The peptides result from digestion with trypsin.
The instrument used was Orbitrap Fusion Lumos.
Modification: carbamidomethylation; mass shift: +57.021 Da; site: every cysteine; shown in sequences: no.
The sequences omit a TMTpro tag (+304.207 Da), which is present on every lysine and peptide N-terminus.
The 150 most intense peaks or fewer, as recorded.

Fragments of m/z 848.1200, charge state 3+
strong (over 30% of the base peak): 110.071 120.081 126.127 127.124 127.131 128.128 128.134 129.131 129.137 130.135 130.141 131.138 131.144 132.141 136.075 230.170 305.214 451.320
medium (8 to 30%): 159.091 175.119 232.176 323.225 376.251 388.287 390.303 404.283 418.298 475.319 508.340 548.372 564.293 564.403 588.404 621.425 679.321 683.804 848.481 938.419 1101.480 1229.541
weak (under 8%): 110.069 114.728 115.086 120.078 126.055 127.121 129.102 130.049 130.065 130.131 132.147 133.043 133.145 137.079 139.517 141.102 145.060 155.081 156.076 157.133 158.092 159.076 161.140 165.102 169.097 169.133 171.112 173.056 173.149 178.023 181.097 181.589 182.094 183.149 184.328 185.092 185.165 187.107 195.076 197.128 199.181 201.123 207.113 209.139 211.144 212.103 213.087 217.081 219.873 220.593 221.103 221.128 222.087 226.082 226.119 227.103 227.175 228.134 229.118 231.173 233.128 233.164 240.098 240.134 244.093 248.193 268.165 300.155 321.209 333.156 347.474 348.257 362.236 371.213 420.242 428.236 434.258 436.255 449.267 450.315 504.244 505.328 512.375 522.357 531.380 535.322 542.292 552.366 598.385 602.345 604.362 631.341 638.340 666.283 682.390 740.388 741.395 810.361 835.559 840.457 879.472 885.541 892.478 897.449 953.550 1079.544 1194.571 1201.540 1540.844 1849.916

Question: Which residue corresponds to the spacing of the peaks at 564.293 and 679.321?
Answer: With a residue mass of 115.027, aspartate (D) matches the gap of 115.028.

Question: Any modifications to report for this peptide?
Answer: Yes, this peptide has deamidation on N3.

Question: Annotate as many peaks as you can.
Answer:
451.320 y1+
508.340 y2+
621.425 y3+
835.559 y5+
362.236 b1+
449.267 b2+
564.293 b3+
679.321 b4+
810.361 b5+
938.419 b6+
1101.480 b7+
1229.541 b8+
683.804 b9++
1201.540 a8+
110.071 imm H
136.075 imm Y
305.214 whole tag
126.127 reporter
127.121 reporter
127.124 reporter
127.131 reporter
128.128 reporter
128.134 reporter
129.131 reporter
129.137 reporter
130.131 reporter
130.135 reporter
130.141 reporter
131.138 reporter
131.144 reporter
132.141 reporter
132.147 reporter
133.145 reporter
137.079 imm Y isotope

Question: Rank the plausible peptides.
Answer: GSN[Deamidated]DMQYQHVIETLIGK (confidence 99%)